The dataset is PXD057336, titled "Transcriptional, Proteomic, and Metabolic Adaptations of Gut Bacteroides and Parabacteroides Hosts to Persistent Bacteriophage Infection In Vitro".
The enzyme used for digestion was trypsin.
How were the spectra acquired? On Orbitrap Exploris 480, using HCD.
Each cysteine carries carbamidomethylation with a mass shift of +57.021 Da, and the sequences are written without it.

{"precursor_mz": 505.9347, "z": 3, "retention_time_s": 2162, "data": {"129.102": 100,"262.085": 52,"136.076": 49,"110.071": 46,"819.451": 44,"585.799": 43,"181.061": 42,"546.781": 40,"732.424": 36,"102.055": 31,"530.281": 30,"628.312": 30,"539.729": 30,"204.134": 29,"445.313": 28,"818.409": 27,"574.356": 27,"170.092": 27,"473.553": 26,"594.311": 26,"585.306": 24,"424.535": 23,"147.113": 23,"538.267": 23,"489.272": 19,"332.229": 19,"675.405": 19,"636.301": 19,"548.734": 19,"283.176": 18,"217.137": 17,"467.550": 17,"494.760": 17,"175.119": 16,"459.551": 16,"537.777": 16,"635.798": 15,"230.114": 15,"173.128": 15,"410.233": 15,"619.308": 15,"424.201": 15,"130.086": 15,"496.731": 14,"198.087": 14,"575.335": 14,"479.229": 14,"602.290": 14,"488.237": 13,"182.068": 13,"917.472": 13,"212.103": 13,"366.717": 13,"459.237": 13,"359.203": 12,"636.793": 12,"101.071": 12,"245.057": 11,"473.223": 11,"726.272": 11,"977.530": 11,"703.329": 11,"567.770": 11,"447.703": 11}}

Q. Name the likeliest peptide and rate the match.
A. AGTVQAAVNESNKAR
Est. probability: 99%

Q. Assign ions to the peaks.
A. {"101.071": "a2", "102.055": "E immonium", "175.119": "y1", "212.103": "b3-H2O", "230.114": "b3", "459.237": "y8²⁺", "494.760": "y9²⁺", "530.281": "y10²⁺", "585.306": "y11-H2O²⁺", "585.799": "y11-NH3²⁺", "594.311": "y11²⁺", "818.409": "y7", "917.472": "y8"}